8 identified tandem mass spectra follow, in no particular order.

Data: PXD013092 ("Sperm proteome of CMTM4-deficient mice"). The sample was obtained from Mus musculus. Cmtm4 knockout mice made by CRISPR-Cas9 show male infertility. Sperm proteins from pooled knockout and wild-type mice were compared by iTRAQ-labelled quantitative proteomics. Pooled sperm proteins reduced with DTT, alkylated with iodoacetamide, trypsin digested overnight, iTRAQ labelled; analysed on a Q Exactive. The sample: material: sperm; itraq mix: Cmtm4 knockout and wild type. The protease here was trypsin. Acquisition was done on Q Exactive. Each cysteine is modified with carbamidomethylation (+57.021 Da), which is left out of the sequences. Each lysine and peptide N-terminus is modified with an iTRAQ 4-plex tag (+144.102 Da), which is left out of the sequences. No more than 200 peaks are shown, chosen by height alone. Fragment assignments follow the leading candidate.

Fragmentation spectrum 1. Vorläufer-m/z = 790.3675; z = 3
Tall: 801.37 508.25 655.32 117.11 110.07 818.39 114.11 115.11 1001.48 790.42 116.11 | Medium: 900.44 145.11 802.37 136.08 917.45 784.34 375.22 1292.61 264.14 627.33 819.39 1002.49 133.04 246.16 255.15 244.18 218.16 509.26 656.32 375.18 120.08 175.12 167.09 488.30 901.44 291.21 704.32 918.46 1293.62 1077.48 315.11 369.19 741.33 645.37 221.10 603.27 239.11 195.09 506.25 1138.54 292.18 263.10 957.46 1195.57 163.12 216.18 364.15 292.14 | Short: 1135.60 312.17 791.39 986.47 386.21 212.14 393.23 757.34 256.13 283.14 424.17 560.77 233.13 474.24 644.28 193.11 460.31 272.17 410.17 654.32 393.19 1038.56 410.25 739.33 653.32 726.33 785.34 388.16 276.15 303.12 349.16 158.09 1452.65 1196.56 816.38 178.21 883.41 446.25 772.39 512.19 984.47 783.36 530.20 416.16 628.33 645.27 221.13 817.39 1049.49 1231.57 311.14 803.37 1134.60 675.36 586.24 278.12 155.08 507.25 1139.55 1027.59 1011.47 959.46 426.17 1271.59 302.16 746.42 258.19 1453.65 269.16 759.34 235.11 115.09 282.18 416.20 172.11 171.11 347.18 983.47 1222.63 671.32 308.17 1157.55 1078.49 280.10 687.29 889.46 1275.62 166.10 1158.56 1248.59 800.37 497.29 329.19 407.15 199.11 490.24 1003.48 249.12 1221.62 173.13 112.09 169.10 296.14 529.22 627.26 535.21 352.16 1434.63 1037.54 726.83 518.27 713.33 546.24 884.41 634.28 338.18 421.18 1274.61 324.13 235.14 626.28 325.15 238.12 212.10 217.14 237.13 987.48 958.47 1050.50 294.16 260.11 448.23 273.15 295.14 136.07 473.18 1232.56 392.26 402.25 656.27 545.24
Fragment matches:
m/z 175.12: y_1 +R
m/z 272.17: y_2 +P
m/z 329.19: y_3 +G
m/z 386.21: y_4 +G
m/z 546.24: y_5 +C
m/z 603.27: y_6 +G
m/z 704.32: y_7 +T
m/z 801.37: y_8 +P
m/z 900.44: y_9 +V
m/z 1001.48: y_10 +T
m/z 1138.54: y_11 +H
m/z 1195.57: y_12 +G
m/z 1292.61: y_13 +P
m/z 1452.65: y_14 +C
m/z 246.16: b_1 +T
m/z 393.23: b_2 +F
m/z 508.25: b_3 +D
m/z 655.32: b_4 +F
m/z 818.39: b_5 +Y
m/z 917.45: b_6 +V
m/z 1077.48: b_7 +C
m/z 1231.57: b_9 +PG
m/z 158.09: y_1-17
m/z 255.15: y_2-17
m/z 312.17: y_3-17
m/z 369.19: y_4-17
m/z 529.22: y_5-17
m/z 586.24: y_6-17
m/z 687.29: y_7-17
m/z 783.36: y_8-18
m/z 784.34: y_8-17
m/z 883.41: y_9-17
m/z 983.47: y_10-18
m/z 560.77: y_11-18^2
m/z 1274.61: y_13-18
m/z 1434.63: y_14-18
m/z 375.22: b_2-18
m/z 490.24: b_3-18
m/z 800.37: b_5-18
m/z 726.33: b_11-18^2
m/z 218.16: a_1
m/z 627.33: a_4
m/z 889.46: a_6
m/z 1049.49: a_7
m/z 155.08: int(PG)
m/z 167.09: int(GH-28)
m/z 171.11: int(PT-28)
m/z 195.09: int(GH)
m/z 199.11: int(PT)
m/z 212.10: int(GGP)
m/z 221.10: int(HT-18)
m/z 235.11: int(FD-28)
m/z 238.12: int(PTG-18)
m/z 239.11: int(HT)
m/z 256.13: int(PTG)
m/z 260.11: int(VC)
m/z 263.10: int(FD)
m/z 278.12: int(GHT-18)
m/z 283.14: int(FY-28)
m/z 292.14: int(PGH)
m/z 296.14: int(GHT)
m/z 311.14: int(FY)
m/z 315.11: int(CPG)
m/z 338.18: int(HTV)
m/z 393.19: int(PGHT)
m/z 410.17: int(FDF)
m/z 416.16: int(PTGC)
m/z 426.17: int(DFY)
m/z 473.18: int(PTGCG)
m/z 530.20: int(PTGCGG)
m/z 110.07: immonium H
m/z 112.09: immonium R-17
m/z 120.08: immonium F
m/z 133.04: immonium C(cam)
m/z 136.08: immonium Y
m/z 145.11: cleaved tag
m/z 114.11: reporter
m/z 115.11: reporter
m/z 116.11: reporter
m/z 117.11: reporter
m/z 509.26: b_3+i
m/z 628.33: a_4+i
m/z 656.32: b_4+i
m/z 726.83: b_11-18^2+i
m/z 785.34: y_8-17+i
m/z 802.37: y_8+i
m/z 803.37: y_8+2i
m/z 819.39: b_5+i
m/z 884.41: y_9-17+i
m/z 901.44: y_9+i
m/z 918.46: b_6+i
m/z 1002.49: y_10+i
m/z 1003.48: y_10+2i
m/z 1050.50: a_7+i
m/z 1078.49: b_7+i
m/z 1139.55: y_11+i
m/z 1196.56: y_12+i
m/z 1232.56: b_9+i
m/z 1275.62: y_13-18+i
m/z 1293.62: y_13+i
m/z 1453.65: y_14+i
Shortlist: {"TFDFYVCPGHTVPTGCGGPR": 0.99}
Order not fixed by the main ion series: none

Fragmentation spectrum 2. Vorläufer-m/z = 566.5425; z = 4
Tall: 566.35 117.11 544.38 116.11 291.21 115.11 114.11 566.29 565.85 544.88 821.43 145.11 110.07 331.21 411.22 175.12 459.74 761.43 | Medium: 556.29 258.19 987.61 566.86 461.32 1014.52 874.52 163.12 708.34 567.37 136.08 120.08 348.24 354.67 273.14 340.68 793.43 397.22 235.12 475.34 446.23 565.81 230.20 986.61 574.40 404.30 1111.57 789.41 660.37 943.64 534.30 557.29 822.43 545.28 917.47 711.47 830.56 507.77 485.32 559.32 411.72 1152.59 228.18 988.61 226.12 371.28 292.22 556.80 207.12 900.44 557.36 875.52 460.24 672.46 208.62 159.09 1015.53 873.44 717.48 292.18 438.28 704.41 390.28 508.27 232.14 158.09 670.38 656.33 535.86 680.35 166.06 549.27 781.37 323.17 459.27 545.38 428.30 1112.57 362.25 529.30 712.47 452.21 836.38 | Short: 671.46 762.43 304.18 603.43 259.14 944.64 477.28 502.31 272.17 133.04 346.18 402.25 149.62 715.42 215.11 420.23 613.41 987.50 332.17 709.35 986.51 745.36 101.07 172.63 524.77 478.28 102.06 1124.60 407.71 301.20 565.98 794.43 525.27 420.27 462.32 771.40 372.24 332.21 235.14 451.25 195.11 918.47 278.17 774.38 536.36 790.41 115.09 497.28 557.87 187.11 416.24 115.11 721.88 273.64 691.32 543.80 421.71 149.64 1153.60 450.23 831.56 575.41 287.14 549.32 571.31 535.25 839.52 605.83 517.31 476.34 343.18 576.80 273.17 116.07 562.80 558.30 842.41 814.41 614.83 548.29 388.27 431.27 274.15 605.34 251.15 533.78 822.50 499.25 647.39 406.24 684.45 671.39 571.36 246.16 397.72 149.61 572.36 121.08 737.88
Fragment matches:
m/z 175.12: y_1 +R
m/z 232.14: y_2 +G
m/z 331.21: y_3 +V
m/z 446.23: y_4 +D
m/z 559.32: y_5 +L
m/z 660.37: y_6 +T
m/z 789.41: y_7 +E
m/z 917.47: y_8 +Q
m/z 1014.52: y_9 +P
m/z 507.77: y_9^2
m/z 1111.57: y_10 +P
m/z 556.29: y_10^2
m/z 721.88: y_13^2 +PPH
m/z 416.24: b_2 +RD
m/z 208.62: b_2^2
m/z 545.28: b_3 +E
m/z 273.14: b_3^2
m/z 708.34: b_4 +Y
m/z 354.67: b_4^2
m/z 821.43: b_5 +L
m/z 411.22: b_5^2
m/z 459.74: b_6^2 +P
m/z 1152.59: b_8 +PH
m/z 576.80: b_8^2
m/z 737.88: b_11^2 +PPQ
m/z 158.09: y_1-17
m/z 215.11: y_2-17
m/z 771.40: y_7-18
m/z 900.44: y_8-17
m/z 450.23: y_8-18^2
m/z 499.25: y_9-17^2
m/z 691.32: b_4-17
m/z 680.35: a_4
m/z 793.43: a_5
m/z 1124.60: a_8
m/z 323.17: int(PPQ)
m/z 332.17: int(PPH)
m/z 452.21: int(PPQE)
m/z 101.07: immonium Q
m/z 102.06: immonium E
m/z 110.07: immonium H
m/z 136.08: immonium Y
m/z 145.11: cleaved tag
m/z 114.11: reporter
m/z 115.11: reporter
m/z 115.11: reporter
m/z 116.11: reporter
m/z 117.11: reporter
m/z 273.64: b_3^2+i
m/z 332.21: y_3+i
m/z 411.72: b_5^2+i
m/z 460.24: b_6^2+i
m/z 508.27: y_9^2+i
m/z 556.80: y_10^2+i
m/z 709.35: b_4+i
m/z 790.41: y_7+i
m/z 794.43: a_5+i
m/z 822.43: b_5+i
m/z 918.47: y_8+i
m/z 1015.53: y_9+i
m/z 1112.57: y_10+i
m/z 1153.60: b_8+i
Shortlist: {"RDEYLPPHPPQETLDVGR": 0.99}
Order not fixed by the main ion series: R1-D2, P7-H8

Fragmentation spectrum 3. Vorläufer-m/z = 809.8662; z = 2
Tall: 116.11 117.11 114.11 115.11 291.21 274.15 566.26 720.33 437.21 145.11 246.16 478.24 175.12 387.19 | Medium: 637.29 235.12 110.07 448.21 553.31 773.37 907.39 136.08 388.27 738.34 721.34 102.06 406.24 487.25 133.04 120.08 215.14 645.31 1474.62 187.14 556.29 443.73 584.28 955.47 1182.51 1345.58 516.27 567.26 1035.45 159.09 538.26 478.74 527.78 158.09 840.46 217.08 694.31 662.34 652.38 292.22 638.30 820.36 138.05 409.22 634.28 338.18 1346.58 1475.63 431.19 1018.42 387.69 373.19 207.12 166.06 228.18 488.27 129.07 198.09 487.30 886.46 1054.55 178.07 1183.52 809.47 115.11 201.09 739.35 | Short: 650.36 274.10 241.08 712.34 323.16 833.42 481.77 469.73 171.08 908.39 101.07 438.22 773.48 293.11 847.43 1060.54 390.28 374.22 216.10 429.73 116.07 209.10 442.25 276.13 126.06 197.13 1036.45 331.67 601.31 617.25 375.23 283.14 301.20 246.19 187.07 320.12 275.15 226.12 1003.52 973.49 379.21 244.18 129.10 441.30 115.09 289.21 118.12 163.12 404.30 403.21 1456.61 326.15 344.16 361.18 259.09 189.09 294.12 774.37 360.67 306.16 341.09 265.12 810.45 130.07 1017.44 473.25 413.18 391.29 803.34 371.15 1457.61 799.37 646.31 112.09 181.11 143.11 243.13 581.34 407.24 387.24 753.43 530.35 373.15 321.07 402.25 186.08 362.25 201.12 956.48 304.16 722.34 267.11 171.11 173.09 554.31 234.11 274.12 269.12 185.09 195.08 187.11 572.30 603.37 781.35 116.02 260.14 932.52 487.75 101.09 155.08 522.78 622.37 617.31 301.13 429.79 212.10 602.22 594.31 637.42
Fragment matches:
m/z 175.12: y_1 +R
m/z 304.16: y_2 +E
m/z 361.18: y_3 +G
m/z 448.21: y_4 +S
m/z 634.28: y_6 +GE
m/z 820.36: y_7 +W
m/z 907.39: y_8 +S
m/z 1035.45: y_9 +Q
m/z 1182.51: y_10 +F
m/z 1345.58: y_11 +Y
m/z 274.15: b_1 +E
m/z 437.21: b_2 +Y
m/z 584.28: b_3 +F
m/z 712.34: b_4 +Q
m/z 799.37: b_5 +S
m/z 158.09: y_1-17
m/z 344.16: y_3-17
m/z 431.19: y_4-17
m/z 617.25: y_6-17
m/z 803.34: y_7-17
m/z 1017.44: y_9-18
m/z 1018.42: y_9-17
m/z 246.16: a_1
m/z 409.22: a_2
m/z 556.29: a_3
m/z 274.10: int(GES)
m/z 373.15: int(WGE)
m/z 101.07: immonium Q
m/z 102.06: immonium E
m/z 112.09: immonium R-17
m/z 120.08: immonium F
m/z 136.08: immonium Y
m/z 159.09: immonium W
m/z 145.11: cleaved tag
m/z 114.11: reporter
m/z 115.11: reporter
m/z 115.11: reporter
m/z 116.11: reporter
m/z 117.11: reporter
m/z 118.12: reporter+i
m/z 275.15: b_1+i
m/z 438.22: b_2+i
m/z 908.39: y_8+i
m/z 1036.45: y_9+i
m/z 1183.52: y_10+i
m/z 1346.58: y_11+i
Shortlist: {"EYFQSWGESGER": 0.99}
Order not fixed by the main ion series: G7-E8

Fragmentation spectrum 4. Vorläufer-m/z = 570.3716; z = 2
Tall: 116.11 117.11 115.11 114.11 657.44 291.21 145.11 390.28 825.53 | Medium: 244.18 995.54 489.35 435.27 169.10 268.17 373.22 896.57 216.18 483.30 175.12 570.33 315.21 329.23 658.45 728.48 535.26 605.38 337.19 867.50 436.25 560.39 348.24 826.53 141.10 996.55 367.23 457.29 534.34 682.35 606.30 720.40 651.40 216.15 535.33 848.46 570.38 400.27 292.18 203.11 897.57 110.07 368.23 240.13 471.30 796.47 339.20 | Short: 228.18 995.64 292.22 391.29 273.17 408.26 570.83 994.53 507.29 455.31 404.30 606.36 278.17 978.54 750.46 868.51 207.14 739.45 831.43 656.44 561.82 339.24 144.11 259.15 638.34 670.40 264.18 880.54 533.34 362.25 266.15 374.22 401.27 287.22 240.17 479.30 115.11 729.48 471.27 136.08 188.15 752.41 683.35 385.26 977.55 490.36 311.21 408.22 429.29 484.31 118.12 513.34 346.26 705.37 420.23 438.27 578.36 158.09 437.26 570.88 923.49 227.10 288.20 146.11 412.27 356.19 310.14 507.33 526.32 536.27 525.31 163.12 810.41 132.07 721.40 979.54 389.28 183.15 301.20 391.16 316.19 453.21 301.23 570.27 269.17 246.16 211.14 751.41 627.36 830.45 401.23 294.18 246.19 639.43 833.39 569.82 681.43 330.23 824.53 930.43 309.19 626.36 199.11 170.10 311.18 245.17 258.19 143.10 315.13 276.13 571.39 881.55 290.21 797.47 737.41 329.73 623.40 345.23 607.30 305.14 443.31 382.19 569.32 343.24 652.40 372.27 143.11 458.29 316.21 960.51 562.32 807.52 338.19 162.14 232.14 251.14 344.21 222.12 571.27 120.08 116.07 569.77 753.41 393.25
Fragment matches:
m/z 291.21: y_1 +K
m/z 390.28: y_2 +V
m/z 489.35: y_3 +V
m/z 560.39: y_4 +A
m/z 657.44: y_5 +P
m/z 329.23: y_5^2
m/z 728.48: y_6 +A
m/z 825.53: y_7 +P
m/z 896.57: y_8 +A
m/z 244.18: b_1 +V
m/z 315.21: b_2 +A
m/z 412.27: b_3 +P
m/z 483.30: b_4 +A
m/z 651.40: b_6 +PA
m/z 750.46: b_7 +V
m/z 372.27: y_2-18
m/z 216.18: a_1
m/z 287.22: a_2
m/z 455.31: a_4
m/z 623.40: a_6
m/z 570.38: prec^2
m/z 141.10: int(AP-28)
m/z 169.10: int(AP)
m/z 240.13: int(APA)
m/z 266.15: int(PAP)
m/z 268.17: int(PAV)
m/z 337.19: int(APAP)
m/z 339.20: int(APAV)
m/z 367.23: int(PAVV)
m/z 436.25: int(PAPAV)
m/z 535.33: int(PAPAVV)
m/z 145.11: cleaved tag
m/z 114.11: reporter
m/z 115.11: reporter
m/z 115.11: reporter
m/z 116.11: reporter
m/z 117.11: reporter
m/z 118.12: reporter+i
m/z 146.11: cleaved tag+i
m/z 170.10: int(AP)+i
m/z 269.17: int(PAV)+i
m/z 292.22: y_1+i
m/z 316.21: b_2+i
m/z 329.73: y_5^2+i
m/z 338.19: int(APAP)+i
m/z 391.29: y_2+i
m/z 437.26: int(PAPAV)+i
m/z 484.31: b_4+i
m/z 490.36: y_3+i
m/z 570.88: prec^2+i
m/z 652.40: b_6+i
m/z 658.45: y_5+i
m/z 729.48: y_6+i
m/z 826.53: y_7+i
m/z 897.57: y_8+i
Shortlist: {"VAPAPAVVK": 0.99}
Order not fixed by the main ion series: none

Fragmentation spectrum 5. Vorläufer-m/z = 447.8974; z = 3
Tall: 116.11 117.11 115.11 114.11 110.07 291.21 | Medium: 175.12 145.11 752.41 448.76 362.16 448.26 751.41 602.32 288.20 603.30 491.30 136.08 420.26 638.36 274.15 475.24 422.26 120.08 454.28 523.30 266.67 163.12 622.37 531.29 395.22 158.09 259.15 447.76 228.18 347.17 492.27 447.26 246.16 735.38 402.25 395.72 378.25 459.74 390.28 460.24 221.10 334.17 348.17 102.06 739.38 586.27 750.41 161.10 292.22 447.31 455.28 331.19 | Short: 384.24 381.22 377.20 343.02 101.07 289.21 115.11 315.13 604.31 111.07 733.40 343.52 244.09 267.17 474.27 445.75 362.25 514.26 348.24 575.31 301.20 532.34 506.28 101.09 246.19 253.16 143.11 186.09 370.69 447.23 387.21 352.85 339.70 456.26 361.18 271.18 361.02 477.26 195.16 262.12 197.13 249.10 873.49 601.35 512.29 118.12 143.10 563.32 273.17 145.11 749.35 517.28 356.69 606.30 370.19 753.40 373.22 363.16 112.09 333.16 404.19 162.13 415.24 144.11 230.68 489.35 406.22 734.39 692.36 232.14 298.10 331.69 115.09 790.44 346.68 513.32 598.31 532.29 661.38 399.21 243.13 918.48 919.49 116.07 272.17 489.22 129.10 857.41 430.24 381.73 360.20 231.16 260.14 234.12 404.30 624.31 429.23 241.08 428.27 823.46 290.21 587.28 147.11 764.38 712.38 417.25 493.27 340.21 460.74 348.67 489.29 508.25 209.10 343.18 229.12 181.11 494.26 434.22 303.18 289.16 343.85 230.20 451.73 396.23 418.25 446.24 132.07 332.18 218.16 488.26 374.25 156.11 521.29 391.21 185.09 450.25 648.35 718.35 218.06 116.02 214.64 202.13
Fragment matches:
m/z 175.12: y_1 +R
m/z 288.20: y_2 +L
m/z 417.25: y_3 +E
m/z 531.29: y_4 +N
m/z 602.32: y_5 +A
m/z 739.38: y_6 +H
m/z 370.19: y_6^2
m/z 202.13: b_1 +G
m/z 362.16: b_2 +C
m/z 475.24: b_3 +L
m/z 603.30: b_4 +Q
m/z 370.69: b_5^2 +H
m/z 158.09: y_1-17
m/z 271.18: y_2-17
m/z 514.26: y_4-17
m/z 586.27: b_4-17
m/z 334.17: a_2
m/z 575.31: a_4
m/z 315.13: int(ANE)
m/z 101.07: immonium Q
m/z 102.06: immonium E
m/z 110.07: immonium H
m/z 112.09: immonium R-17
m/z 145.11: cleaved tag
m/z 114.11: reporter
m/z 115.11: reporter
m/z 115.11: reporter
m/z 116.11: reporter
m/z 117.11: reporter
m/z 111.07: immonium H+i
m/z 118.12: reporter+i
m/z 363.16: b_2+i
m/z 532.29: y_4+i
m/z 587.28: b_4-17+i
Shortlist: {"GCLQHANELR": 0.99}
Order not fixed by the main ion series: none

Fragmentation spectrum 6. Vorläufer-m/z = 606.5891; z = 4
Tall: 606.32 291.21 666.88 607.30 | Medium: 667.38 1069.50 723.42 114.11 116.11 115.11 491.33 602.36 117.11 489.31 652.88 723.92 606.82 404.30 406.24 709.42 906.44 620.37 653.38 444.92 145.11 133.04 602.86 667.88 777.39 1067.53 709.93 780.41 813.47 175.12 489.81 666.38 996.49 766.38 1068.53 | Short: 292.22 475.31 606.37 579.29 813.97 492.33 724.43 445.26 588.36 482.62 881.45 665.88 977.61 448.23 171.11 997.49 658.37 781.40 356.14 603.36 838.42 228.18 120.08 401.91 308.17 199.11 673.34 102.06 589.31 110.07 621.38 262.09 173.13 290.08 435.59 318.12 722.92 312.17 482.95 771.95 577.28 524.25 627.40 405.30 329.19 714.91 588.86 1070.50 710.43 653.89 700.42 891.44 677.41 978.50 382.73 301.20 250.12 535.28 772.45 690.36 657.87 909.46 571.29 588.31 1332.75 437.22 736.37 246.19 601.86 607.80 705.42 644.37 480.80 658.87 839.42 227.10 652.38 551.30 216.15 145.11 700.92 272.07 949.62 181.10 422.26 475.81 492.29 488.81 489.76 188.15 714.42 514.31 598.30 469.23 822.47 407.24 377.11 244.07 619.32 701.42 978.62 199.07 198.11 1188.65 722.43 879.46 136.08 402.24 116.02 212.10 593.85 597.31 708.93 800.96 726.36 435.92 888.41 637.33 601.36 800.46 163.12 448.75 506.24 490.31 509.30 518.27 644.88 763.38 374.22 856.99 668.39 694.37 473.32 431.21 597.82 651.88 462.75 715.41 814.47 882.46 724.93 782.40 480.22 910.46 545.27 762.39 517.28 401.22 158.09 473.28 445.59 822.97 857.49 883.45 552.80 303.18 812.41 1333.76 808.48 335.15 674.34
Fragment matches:
m/z 291.21: y_1 +K
m/z 404.30: y_2 +L
m/z 491.33: y_3 +S
m/z 620.37: y_4 +E
m/z 780.41: y_5 +C
m/z 881.45: y_6 +T
m/z 978.50: y_7 +P
m/z 489.76: y_7^2
m/z 705.42: b_5
m/z 977.61: b_6 +K
m/z 489.31: b_6^2
m/z 602.36: b_8^2 +PE
m/z 401.91: b_8^3
m/z 1332.75: b_9 +E
m/z 666.88: b_9^2
m/z 444.92: b_9^3
m/z 723.42: b_10^2 +L
m/z 482.62: b_10^3
m/z 771.95: b_11^2 +P
m/z 822.47: b_12^2 +T
m/z 473.32: y_3-18
m/z 762.39: y_5-18
m/z 763.38: y_5-17
m/z 480.80: b_6-17^2
m/z 593.85: b_8-17^2
m/z 657.87: b_9-18^2
m/z 658.37: b_9-17^2
m/z 714.42: b_10-18^2
m/z 714.91: b_10-17^2
m/z 813.47: b_12-18^2
m/z 949.62: a_6
m/z 171.11: int(GL)
m/z 181.10: int(PT-18)
m/z 199.11: int(PT)
m/z 227.10: int(PE)
m/z 244.07: int(TC-18)
m/z 262.09: int(TC)
m/z 272.07: int(CE-18)
m/z 290.08: int(CE)
m/z 356.14: int(PEE)
m/z 377.11: int(CES)
m/z 469.23: int(PEEL)
m/z 102.06: immonium E
m/z 133.04: immonium C(cam)
m/z 136.08: immonium Y
m/z 145.11: cleaved tag
m/z 114.11: reporter
m/z 115.11: reporter
m/z 116.11: reporter
m/z 117.11: reporter
m/z 292.22: y_1+i
m/z 402.24: b_8^3+i
m/z 405.30: y_2+i
m/z 445.26: b_9^3+i
m/z 445.59: b_9^3+2i
m/z 482.95: b_10^3+i
m/z 489.81: b_6^2+i
m/z 490.31: b_6^2+2i
m/z 492.33: y_3+i
m/z 602.86: b_8^2+i
m/z 603.36: b_8^2+2i
m/z 621.38: y_4+i
m/z 658.87: b_9-17^2+i
m/z 667.38: b_9^2+i
m/z 667.88: b_9^2+2i
m/z 668.39: b_9^2+3i
m/z 715.41: b_10-17^2+i
m/z 723.92: b_10^2+i
m/z 724.43: b_10^2+2i
m/z 724.93: b_10^2+3i
m/z 772.45: b_11^2+i
m/z 781.40: y_5+i
m/z 782.40: y_5+2i
m/z 813.97: b_12-18^2+i
m/z 814.47: b_12-18^2+2i
m/z 822.97: b_12^2+i
m/z 882.46: y_6+i
m/z 978.62: b_6+i
m/z 1333.76: b_9+i
Shortlist: {"RYAGLKPEELPTCESLK": 0.99}
Order not fixed by the main ion series: R1-L5, P7-E8

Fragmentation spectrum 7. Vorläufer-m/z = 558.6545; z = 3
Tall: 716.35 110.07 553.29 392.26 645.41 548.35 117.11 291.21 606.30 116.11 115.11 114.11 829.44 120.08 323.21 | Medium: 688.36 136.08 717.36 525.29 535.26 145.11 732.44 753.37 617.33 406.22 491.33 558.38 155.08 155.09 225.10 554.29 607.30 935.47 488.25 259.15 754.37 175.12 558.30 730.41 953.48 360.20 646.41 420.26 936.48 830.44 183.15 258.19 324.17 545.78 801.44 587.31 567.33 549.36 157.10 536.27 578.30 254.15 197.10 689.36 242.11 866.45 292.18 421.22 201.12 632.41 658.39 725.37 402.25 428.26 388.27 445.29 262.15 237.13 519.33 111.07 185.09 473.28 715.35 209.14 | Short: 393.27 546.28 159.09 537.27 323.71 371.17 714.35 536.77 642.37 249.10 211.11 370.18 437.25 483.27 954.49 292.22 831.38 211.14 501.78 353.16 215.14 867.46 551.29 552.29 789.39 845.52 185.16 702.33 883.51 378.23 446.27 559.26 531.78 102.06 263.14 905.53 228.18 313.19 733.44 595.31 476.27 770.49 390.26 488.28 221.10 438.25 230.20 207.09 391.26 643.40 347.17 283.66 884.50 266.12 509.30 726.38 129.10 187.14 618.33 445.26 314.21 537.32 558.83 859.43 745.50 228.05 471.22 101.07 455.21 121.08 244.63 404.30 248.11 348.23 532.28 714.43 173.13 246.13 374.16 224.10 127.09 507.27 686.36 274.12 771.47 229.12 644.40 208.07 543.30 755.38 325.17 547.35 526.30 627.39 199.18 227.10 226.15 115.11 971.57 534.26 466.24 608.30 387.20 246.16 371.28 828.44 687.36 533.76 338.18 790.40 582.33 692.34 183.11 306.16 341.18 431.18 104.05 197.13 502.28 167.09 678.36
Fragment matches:
m/z 291.21: y_1 +K
m/z 392.26: y_2 +T
m/z 491.33: y_3 +V
m/z 548.35: y_4 +G
m/z 645.41: y_5 +P
m/z 323.21: y_5^2
m/z 732.44: y_6 +S
m/z 845.52: y_7 +I
m/z 259.15: b_1 +N
m/z 406.22: b_2 +F
m/z 553.29: b_3 +F
m/z 716.35: b_4 +Y
m/z 829.44: b_5 +I
m/z 627.39: y_5-18
m/z 714.43: y_6-18
m/z 378.23: a_2
m/z 525.29: a_3
m/z 688.36: a_4
m/z 801.44: a_5
m/z 127.09: int(PG-28)
m/z 129.10: int(GV-28)
m/z 155.08: int(PG)
m/z 157.10: int(GV)
m/z 173.13: int(IS-28)
m/z 183.11: int(IS-18)
m/z 185.09: int(SP)
m/z 201.12: int(IS)
m/z 224.10: int(SPG-18)
m/z 242.11: int(SPG)
m/z 254.15: int(PGV)
m/z 314.21: int(IIS)
m/z 341.18: int(SPGV)
m/z 120.08: immonium F
m/z 136.08: immonium Y
m/z 145.11: cleaved tag
m/z 114.11: reporter
m/z 115.11: reporter
m/z 115.11: reporter
m/z 116.11: reporter
m/z 117.11: reporter
m/z 121.08: immonium F+i
m/z 292.22: y_1+i
m/z 323.71: y_5^2+i
m/z 393.27: y_2+i
m/z 526.30: a_3+i
m/z 549.36: y_4+i
m/z 554.29: b_3+i
m/z 646.41: y_5+i
m/z 689.36: a_4+i
m/z 717.36: b_4+i
m/z 733.44: y_6+i
m/z 830.44: b_5+i
Shortlist: {"NFFYIISPGVTK": 0.99}
Order not fixed by the main ion series: none

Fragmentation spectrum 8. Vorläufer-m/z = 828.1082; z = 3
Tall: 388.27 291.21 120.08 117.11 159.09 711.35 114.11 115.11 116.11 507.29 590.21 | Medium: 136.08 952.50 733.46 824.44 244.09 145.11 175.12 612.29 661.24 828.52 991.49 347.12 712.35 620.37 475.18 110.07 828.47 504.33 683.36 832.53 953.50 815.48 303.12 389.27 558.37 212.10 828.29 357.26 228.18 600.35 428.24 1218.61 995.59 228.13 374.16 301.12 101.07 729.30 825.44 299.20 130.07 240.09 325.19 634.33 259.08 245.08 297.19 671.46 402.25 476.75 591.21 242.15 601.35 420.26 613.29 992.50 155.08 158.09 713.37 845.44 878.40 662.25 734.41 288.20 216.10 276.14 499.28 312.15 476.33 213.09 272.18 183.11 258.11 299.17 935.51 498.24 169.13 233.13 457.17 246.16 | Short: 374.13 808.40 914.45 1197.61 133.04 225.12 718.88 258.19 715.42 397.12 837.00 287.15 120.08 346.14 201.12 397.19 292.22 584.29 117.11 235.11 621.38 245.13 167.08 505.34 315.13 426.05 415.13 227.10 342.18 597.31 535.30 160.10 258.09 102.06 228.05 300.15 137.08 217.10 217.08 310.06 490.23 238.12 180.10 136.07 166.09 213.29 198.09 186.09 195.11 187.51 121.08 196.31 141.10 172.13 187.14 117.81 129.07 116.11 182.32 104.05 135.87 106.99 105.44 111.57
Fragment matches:
m/z 291.21: y_1 +K
m/z 388.27: y_2 +P
m/z 558.37: y_4 +GL
m/z 671.46: y_5 +I
m/z 498.24: b_3 +HTD
m/z 612.29: b_4 +N
m/z 711.35: b_5 +V
m/z 824.44: b_6 +I
m/z 952.50: b_7 +Q
m/z 476.75: b_7^2
m/z 683.36: b_10^2 +WLN
m/z 718.88: b_11^2 +A
m/z 991.49: b_16^2
m/z 584.29: a_4
m/z 299.17: int(LNA)
m/z 300.15: int(EIG)
m/z 101.07: immonium Q
m/z 102.06: immonium E
m/z 104.05: immonium M
m/z 110.07: immonium H
m/z 159.09: immonium W
m/z 145.11: cleaved tag
m/z 114.11: reporter
m/z 115.11: reporter
m/z 116.11: reporter
m/z 116.11: reporter
m/z 117.11: reporter
m/z 117.11: reporter
m/z 160.10: immonium W+i
m/z 292.22: y_1+i
m/z 389.27: y_2+i
m/z 613.29: b_4+i
m/z 712.35: b_5+i
m/z 825.44: b_6+i
m/z 953.50: b_7+i
Shortlist: {"HTDNVIQWLNAMDEIGLPK": 0.99}
Order not fixed by the main ion series: H1-D3, W8-N10, M12-E14